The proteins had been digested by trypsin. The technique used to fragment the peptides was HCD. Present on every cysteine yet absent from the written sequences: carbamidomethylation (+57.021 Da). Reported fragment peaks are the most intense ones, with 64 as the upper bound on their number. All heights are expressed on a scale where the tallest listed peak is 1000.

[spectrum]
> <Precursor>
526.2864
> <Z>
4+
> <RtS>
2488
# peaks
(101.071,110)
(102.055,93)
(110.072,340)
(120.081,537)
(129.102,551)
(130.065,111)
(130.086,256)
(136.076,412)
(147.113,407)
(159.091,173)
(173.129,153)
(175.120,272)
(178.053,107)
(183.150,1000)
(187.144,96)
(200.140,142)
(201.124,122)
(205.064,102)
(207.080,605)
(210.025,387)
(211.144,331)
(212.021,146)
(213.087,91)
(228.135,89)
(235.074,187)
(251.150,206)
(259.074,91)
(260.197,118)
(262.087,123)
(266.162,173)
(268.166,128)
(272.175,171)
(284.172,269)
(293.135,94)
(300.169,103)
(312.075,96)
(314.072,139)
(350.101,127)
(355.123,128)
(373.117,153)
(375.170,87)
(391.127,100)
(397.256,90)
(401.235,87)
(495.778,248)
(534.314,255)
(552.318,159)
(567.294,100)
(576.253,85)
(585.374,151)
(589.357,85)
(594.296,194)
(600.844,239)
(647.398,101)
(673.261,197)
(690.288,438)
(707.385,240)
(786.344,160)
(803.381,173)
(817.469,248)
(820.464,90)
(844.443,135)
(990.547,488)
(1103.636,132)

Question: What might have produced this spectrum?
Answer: WLEM[Oxidation]NLVPLGGTQIHLHK (confidence 0.99)

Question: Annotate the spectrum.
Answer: 101.071 is immonium Q, 102.055 is immonium E, 110.072 is immonium H, 129.102 is y1-H2O, 130.086 is y1-NH3, 147.113 is y1, 159.091 is immonium W, 228.135 is int. LGG, 266.162 is y2-H2O, 268.166 is int. PLG, 272.175 is a2, 284.172 is y2, 300.169 is b2, 373.117 is int. EM[Oxidation]N-H2O, 375.170 is int. M[Oxidation]NL, 391.127 is int. EM[Oxidation]N, 397.256 is y3, 495.778 is y9++, 534.314 is y4, 552.318 is y10++, 576.253 is b4, 600.844 is y11++, 647.398 is y5, 673.261 is b5-NH3, 690.288 is b5, 786.344 is b6-NH3, 803.381 is b6, 844.443 is b15-H2O++, 990.547 is y9, 1103.636 is y10

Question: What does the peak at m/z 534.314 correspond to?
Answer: m/z 534.314 corresponds to y4, i.e. the last 4 residues (HLHK), charge 1+.